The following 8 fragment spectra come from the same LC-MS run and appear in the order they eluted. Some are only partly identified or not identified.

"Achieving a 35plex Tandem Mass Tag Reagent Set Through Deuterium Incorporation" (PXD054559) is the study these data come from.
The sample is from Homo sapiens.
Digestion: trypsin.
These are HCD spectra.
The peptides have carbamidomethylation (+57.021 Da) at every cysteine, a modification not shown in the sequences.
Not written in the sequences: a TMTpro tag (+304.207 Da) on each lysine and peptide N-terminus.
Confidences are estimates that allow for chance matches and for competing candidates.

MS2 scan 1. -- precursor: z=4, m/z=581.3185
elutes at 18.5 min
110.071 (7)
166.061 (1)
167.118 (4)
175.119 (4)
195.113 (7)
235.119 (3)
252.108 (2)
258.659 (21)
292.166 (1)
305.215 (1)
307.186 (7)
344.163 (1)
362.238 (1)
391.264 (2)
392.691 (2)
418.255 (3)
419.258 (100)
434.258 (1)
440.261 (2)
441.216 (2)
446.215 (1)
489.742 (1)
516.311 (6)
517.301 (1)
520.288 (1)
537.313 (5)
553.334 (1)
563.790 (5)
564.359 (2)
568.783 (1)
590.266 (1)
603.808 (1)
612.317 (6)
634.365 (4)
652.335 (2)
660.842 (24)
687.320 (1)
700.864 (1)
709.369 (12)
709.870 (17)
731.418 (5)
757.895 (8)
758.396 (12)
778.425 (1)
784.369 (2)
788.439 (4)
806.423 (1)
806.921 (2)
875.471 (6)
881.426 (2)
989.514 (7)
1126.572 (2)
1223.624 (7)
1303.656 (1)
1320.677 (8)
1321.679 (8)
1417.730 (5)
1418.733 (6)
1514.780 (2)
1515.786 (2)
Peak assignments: 175.119 [y1]; 440.261 [y4]; 537.313 [y5]; 634.365 [y6]; 731.418 [y7]; 788.439 [y8]; 875.471 [y9]; 989.514 [y10]; 1126.572 [y11]; 563.790 [y11^2]; 1223.624 [y12]; 612.317 [y12^2]; 1320.677 [y13]; 660.842 [y13^2]; 1417.730 [y14]; 709.369 [y14^2]; 1514.780 [y15]; 757.895 [y15^2]; 806.423 [y16^2]; 362.238 [b1]; 419.258 [b2]; 516.311 [b3]; 520.288 [y5-17]; 603.808 [y12-17^2]; 1303.656 [y13-17]; 652.335 [y13-17^2]; 1515.786 [b13-18]; 758.396 [b13-18^2]; 391.264 [a2]; 167.118 [int. PP-28]; 195.113 [int. PP]; 235.119 [int. PH]; 252.108 [int. HN]; 292.166 [int. PPP]; 446.215 [int. PPHN]; 590.266 [int. PPHNSG]; 110.071 [imm. H]; 305.215 [cleaved tag]; 709.870 [y14^2+i]; 806.921 [y16^2+i]; 1321.679 [y13+i]; 1418.733 [y14+i]
Plausible peptides:
1. GGPPPPPPPPHNSGPPPPPAR picked at isotope +1 (prob. 0.99)
Modifications: only the fixed ones | Chemical formula: C101[13C]7H162N28[15N]2O27 | Calculated mass: 2320.2401 Da | Intensity explained: 85% | Species: Homo sapiens

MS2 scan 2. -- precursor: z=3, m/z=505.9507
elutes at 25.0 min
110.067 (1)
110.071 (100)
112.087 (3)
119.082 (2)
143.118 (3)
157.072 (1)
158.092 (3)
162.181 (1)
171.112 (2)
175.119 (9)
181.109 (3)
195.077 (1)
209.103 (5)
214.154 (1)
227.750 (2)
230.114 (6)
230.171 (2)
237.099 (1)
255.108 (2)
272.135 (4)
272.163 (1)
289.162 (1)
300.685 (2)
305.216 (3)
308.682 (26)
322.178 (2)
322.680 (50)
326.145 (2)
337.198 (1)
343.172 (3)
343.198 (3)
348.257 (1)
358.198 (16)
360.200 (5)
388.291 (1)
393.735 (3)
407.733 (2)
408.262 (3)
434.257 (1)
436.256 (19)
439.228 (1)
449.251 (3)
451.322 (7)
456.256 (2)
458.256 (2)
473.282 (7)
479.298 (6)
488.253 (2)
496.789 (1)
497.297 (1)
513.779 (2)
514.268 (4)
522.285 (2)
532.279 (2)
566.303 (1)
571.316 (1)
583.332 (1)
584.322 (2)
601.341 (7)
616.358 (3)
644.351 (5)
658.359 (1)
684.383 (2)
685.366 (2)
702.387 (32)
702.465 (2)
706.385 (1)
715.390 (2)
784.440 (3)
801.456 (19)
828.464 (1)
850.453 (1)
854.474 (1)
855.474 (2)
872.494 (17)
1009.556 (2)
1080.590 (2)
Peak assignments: 175.119 [y1]; 289.162 [y2]; 360.200 [y3]; 473.282 [y4]; 601.341 [y5]; 702.387 [y6]; 801.456 [y7]; 872.494 [y8]; 1009.556 [y9]; 1080.590 [y10]; 436.256 [b1]; 644.351 [b3]; 322.680 [b3^2]; 715.390 [b4]; 358.198 [b4^2]; 407.733 [b5^2]; 458.256 [b6^2]; 522.285 [b7^2]; 158.092 [y1-17]; 272.135 [y2-17]; 343.172 [y3-17]; 456.256 [y4-17]; 684.383 [y6-18]; 685.366 [y6-17]; 855.474 [y8-17]; 449.251 [b6-18^2]; 408.262 [a1]; 479.298 [a2]; 616.358 [a3]; 143.118 [int. AV-28]; 171.112 [int. AV]; 181.109 [int. AH-28]; 209.103 [int. AH]; 230.114 [int. TQ]; 343.198 [int. TQL]; 110.071 [imm. H]; 112.087 [imm. R-17]; 305.216 [cleaved tag]
Plausible peptides:
1. MAHAVTQLANR (prob. 0.99)
Modifications: only the fixed ones | Chemical formula: C58[13C]7H111N19[15N]2O18S | Calculated mass: 1514.8312 Da | Intensity explained: 80% | Species: Homo sapiens

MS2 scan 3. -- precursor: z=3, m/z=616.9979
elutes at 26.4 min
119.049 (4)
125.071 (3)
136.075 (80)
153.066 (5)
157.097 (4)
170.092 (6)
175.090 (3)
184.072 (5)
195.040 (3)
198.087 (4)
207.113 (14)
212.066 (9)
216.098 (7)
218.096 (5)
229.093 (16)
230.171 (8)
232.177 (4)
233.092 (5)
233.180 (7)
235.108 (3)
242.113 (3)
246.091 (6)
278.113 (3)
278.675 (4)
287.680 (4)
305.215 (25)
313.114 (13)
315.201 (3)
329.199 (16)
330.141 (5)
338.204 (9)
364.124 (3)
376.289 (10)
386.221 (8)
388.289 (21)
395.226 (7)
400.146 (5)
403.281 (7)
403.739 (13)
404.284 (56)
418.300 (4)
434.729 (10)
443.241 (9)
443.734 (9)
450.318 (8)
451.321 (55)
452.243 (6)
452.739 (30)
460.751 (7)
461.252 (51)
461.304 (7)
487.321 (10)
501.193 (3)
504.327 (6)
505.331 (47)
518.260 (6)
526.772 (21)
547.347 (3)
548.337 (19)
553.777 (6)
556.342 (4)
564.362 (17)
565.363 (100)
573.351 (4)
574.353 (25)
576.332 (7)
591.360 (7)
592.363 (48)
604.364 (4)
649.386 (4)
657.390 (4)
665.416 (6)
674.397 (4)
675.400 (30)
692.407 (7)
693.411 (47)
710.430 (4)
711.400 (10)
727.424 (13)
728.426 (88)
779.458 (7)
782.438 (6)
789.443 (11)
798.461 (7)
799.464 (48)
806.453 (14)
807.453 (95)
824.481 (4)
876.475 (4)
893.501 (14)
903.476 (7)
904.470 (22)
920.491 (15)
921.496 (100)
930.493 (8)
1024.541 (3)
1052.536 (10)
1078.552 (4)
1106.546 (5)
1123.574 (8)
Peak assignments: none made
Plausible peptides: not identified

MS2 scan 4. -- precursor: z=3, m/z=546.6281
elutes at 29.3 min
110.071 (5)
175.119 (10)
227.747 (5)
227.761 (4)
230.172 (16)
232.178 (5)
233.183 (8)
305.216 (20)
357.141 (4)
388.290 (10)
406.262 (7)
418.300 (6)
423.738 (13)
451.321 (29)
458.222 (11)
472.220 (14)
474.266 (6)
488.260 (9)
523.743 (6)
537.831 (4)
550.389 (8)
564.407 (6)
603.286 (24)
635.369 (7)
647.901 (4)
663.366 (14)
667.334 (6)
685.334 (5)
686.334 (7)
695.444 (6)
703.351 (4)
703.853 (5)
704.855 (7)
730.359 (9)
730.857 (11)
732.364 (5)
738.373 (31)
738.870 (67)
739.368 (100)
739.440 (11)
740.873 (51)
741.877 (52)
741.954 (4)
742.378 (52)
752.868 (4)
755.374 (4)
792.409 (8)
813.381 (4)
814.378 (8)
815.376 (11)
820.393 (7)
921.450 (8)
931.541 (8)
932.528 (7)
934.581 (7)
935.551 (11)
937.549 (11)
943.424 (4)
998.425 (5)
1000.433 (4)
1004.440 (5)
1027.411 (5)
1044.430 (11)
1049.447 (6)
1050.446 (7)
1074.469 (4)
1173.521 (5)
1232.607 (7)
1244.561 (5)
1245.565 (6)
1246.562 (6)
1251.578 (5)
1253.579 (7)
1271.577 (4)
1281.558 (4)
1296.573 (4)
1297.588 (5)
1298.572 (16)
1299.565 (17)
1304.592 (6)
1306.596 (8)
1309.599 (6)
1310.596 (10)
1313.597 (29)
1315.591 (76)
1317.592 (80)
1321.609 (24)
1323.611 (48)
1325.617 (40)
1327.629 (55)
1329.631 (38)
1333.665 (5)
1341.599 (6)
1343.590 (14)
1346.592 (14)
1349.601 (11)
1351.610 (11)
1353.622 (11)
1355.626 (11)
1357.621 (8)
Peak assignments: 451.321 [y1]; 564.407 [y2]; 695.444 [y3]; 423.738 [y4^2]; 488.260 [y5^2]; 1232.607 [y8]; 406.262 [b1]; 663.366 [b4]; 792.409 [b5]; 943.424 [b6]; 1074.469 [b7]; 635.369 [a4]; 305.216 [cleaved tag]
Plausible peptides:
1. TAGEEEMIK with a sodium ion in place of a proton (+21.982 Da) (unlocalised) (prob. 0.40)

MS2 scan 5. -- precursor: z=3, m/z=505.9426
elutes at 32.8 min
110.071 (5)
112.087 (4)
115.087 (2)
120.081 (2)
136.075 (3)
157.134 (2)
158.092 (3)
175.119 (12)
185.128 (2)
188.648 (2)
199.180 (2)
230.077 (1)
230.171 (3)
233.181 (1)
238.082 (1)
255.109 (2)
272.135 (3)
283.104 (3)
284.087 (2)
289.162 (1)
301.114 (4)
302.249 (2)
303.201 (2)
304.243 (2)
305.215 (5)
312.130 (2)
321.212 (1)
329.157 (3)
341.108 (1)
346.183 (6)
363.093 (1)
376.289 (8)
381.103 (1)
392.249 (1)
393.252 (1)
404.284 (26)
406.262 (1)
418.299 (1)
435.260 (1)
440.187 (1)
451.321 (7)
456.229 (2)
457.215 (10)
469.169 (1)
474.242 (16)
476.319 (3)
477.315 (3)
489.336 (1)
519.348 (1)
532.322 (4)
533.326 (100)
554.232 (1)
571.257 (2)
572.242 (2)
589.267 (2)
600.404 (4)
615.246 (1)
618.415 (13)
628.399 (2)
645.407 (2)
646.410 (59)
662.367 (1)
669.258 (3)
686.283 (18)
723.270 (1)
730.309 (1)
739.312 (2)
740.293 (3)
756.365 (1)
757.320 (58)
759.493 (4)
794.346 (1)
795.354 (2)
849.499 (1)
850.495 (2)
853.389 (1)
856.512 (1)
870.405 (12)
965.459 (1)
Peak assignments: 175.119 [y1]; 289.162 [y2]; 346.183 [y3]; 474.242 [y4]; 589.267 [y5]; 686.283 [y6]; 757.320 [y7]; 870.405 [y8]; 404.284 [b1]; 533.326 [b2]; 646.410 [b3]; 759.493 [b4]; 158.092 [y1-17]; 272.135 [y2-17]; 329.157 [y3-17]; 456.229 [y4-18]; 457.215 [y4-17]; 571.257 [y5-18]; 572.242 [y5-17]; 669.258 [y6-17]; 739.312 [y7-18]; 740.293 [y7-17]; 628.399 [b3-18]; 376.289 [a1]; 618.415 [a3]; 157.134 [int. IA-28]; 185.128 [int. IA]; 284.087 [int. AN[Ammonia-loss]D]; 301.114 [int. DQG]; 341.108 [int. N[Ammonia-loss]DQ]; 112.087 [imm. R-17]; 305.215 [cleaved tag]
Plausible peptides:
1. VEIIAN[Ammonia-loss]DQGNR (prob. 0.50)
2. VEILAN[Ammonia-loss]DQGNR (prob. 0.25)
These differ only by I and L, which have the same mass.

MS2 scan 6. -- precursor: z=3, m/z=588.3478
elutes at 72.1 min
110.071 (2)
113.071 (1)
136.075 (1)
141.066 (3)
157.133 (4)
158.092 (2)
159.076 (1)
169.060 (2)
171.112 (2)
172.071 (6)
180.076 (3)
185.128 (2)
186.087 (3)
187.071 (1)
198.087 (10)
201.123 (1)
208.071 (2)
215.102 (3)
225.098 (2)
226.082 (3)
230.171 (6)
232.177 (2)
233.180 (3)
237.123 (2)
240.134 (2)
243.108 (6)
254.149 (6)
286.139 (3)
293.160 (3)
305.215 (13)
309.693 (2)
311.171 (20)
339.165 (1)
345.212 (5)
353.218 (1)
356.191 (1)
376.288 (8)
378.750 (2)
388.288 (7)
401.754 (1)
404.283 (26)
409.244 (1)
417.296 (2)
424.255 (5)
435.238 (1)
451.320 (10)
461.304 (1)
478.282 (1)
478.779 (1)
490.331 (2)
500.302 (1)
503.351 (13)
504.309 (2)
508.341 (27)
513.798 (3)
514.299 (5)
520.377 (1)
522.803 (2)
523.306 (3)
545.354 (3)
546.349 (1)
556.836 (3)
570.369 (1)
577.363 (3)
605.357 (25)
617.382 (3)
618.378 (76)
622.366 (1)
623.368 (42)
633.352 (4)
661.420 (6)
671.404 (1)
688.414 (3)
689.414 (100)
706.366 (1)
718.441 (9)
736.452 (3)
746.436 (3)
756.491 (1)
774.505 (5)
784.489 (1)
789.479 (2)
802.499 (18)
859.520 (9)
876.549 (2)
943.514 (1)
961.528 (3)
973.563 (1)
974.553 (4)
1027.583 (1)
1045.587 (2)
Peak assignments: 451.320 [y1]; 508.341 [y2]; 623.368 [y3]; 736.452 [y4]; 961.528 [y7]; 404.283 [b1]; 503.351 [b2]; 618.378 [b3]; 689.414 [b4]; 802.499 [b5]; 859.520 [b6]; 1027.583 [b8]; 490.331 [y2-18]; 605.357 [y3-18]; 718.441 [y4-18]; 789.479 [y5-18]; 943.514 [y7-18]; 671.404 [b4-18]; 784.489 [b5-18]; 376.288 [a1]; 661.420 [a4]; 774.505 [a5]; 141.066 [int. N[Ammonia-loss]A-28]; 157.133 [int. AL-28]; 159.076 [int. DA-28]; 169.060 [int. N[Ammonia-loss]A]; 171.112 [int. LG]; 185.128 [int. AL]; 187.071 [int. DA]; 215.102 [int. VD]; 226.082 [int. GN[Ammonia-loss]A]; 286.139 [int. VDA]; 339.165 [int. ALGN[Ammonia-loss]]; 305.215 [cleaved tag]
Plausible peptides:
1. VVDALGN[Ammonia-loss]AIDGK (prob. 0.70)

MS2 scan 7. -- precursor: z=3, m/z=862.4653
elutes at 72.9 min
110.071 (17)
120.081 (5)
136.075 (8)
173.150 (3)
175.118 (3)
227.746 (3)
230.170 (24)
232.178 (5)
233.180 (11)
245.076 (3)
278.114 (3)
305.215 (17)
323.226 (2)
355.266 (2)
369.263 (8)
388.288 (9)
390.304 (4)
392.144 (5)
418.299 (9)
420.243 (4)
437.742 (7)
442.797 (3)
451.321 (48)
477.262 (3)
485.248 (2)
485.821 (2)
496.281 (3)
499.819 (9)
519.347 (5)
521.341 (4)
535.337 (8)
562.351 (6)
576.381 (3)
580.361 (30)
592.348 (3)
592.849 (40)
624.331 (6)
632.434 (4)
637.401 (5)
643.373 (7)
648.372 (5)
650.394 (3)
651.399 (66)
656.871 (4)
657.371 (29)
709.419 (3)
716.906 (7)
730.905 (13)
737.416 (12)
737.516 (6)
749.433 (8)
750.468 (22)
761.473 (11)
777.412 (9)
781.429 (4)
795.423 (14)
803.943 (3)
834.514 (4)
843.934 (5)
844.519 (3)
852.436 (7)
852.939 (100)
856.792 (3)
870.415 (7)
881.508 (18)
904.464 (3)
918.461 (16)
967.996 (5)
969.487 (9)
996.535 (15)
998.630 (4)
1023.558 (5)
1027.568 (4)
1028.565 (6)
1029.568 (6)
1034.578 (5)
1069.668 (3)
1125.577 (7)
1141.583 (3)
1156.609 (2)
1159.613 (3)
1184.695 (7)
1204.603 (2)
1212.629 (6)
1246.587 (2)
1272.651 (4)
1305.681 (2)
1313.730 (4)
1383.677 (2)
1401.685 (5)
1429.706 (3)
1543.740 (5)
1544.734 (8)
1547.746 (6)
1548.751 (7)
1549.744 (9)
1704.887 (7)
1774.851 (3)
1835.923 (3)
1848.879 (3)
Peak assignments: 451.321 [y1]; 580.361 [y2]; 651.399 [y3]; 750.468 [y4]; 881.508 [y5]; 996.535 [y6]; 1125.577 [y7]; 1272.651 [y8]; 1401.685 [y9]; 1848.879 [y13]; 737.516 [b1]; 369.263 [b1^2]; 442.797 [b2^2]; 998.630 [b3]; 499.819 [b3^2]; 1069.668 [b4]; 535.337 [b4^2]; 1184.695 [b5]; 592.849 [b5^2]; 1313.730 [b6]; 657.371 [b6^2]; 730.905 [b7^2]; 795.423 [b8^2]; 1704.887 [b9]; 852.939 [b9^2]; 1835.923 [b10]; 918.461 [b10^2]; 967.996 [b11^2]; 562.351 [y2-18]; 1383.677 [y9-18]; 648.372 [b6-18^2]; 843.934 [b9-18^2]; 856.792 [prec-17^3]; 245.076 [int. DE]; 392.144 [int. DEF]; 120.081 [imm. F]; 305.215 [cleaved tag]
Plausible peptides:
1. KFNADEFEDMVAEK (prob. 0.99)
Modifications: only the fixed ones | Chemical formula: C97[13C]21H184N20[15N]6O35S | Calculated mass: 2584.3665 Da | Intensity explained: 61% | Species: Homo sapiens

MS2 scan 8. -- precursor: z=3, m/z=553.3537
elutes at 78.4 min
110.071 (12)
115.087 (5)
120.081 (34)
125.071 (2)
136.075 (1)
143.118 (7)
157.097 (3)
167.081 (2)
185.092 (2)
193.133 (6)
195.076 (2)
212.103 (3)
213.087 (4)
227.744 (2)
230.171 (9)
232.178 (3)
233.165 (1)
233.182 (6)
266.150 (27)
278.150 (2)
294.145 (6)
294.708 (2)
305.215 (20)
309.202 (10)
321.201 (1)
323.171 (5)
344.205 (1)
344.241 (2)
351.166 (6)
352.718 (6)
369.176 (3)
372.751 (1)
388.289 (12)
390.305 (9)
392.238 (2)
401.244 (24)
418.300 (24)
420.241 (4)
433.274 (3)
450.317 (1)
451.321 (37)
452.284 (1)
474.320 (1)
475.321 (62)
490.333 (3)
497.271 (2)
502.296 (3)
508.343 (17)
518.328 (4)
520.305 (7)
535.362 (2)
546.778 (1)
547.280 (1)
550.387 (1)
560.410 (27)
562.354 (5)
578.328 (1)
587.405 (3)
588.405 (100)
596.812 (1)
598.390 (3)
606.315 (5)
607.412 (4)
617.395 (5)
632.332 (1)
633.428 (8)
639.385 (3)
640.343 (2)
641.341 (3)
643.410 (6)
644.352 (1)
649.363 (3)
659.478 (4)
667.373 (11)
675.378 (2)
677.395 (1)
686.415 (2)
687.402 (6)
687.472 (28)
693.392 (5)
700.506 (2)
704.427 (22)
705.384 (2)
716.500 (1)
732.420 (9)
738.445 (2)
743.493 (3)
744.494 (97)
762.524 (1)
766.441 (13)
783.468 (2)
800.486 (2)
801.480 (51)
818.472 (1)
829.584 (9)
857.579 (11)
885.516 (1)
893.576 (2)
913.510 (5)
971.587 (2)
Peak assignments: 451.321 [y1]; 508.343 [y2]; 607.412 [y3]; 704.427 [y4]; 352.718 [y4^2]; 801.480 [y5]; 401.244 [y5^2]; 971.587 [y7]; 418.300 [b1]; 475.321 [b2]; 588.405 [b3]; 687.472 [b4]; 744.494 [b5]; 857.579 [b6]; 490.333 [y2-18]; 686.415 [y4-18]; 687.402 [y4-17]; 344.205 [y4-17^2]; 390.305 [a1]; 560.410 [a3]; 659.478 [a4]; 716.500 [a5]; 829.584 [a6]; 157.097 [int. VG]; 167.081 [int. PN[Ammonia-loss]-28]; 195.076 [int. PN[Ammonia-loss]]; 294.145 [int. PN[Ammonia-loss]V]; 351.166 [int. PN[Ammonia-loss]VG]; 305.215 [cleaved tag]
Plausible peptides:
1. IGIVGLPN[Ammonia-loss]VGK (prob. 0.75)